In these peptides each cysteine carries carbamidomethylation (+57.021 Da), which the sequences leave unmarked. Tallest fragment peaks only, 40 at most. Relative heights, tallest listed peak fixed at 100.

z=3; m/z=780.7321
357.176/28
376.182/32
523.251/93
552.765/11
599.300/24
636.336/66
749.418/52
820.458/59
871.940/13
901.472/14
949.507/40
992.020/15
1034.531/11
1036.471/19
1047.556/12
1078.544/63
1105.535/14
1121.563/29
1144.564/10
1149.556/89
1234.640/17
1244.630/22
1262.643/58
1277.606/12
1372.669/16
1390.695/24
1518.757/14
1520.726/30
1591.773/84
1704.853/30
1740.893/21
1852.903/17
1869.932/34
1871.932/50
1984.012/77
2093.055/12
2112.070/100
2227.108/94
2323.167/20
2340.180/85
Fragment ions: 376.182: y3 +DNK, 523.251: y4 +F, 636.336: y5 +I, 749.418: y6 +L, 820.458: y7 +A, 949.507: y8 +E, 1740.893: y15, 1869.932: y16 +E, 992.020: y17++ +L, 357.176: b3 +IDQ, 599.300: b5 +LE, 1036.471: b9, 1149.556: b10 +L, 1262.643: b11 +I, 1390.695: b12 +Q, 1852.903: y16-NH3, 2093.055: y18-H2O, 1244.630: b11-H2O, 1372.669: b12-H2O, 1121.563: a10, 1234.640: a11
Shortlist:
  IDQLEGDHQLIQEALIFDNK at M+1, 55%
  IDQLEGDHQLIQ[Deamidated]EALIFDNK, 35%
Deamidation and a 13C precursor both add about 1 Da.
Measured neutral mass: 2339.174 Da (M+1 peak)

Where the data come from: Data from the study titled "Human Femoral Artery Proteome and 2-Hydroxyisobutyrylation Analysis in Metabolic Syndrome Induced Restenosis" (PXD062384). The sample is from Homo sapiens. Digestion was done with trypsin. MS/MS acquired on timsTOF Pro. Peaks come from MaxQuant's processed lists, in which most multiply charged fragments are given as 1+.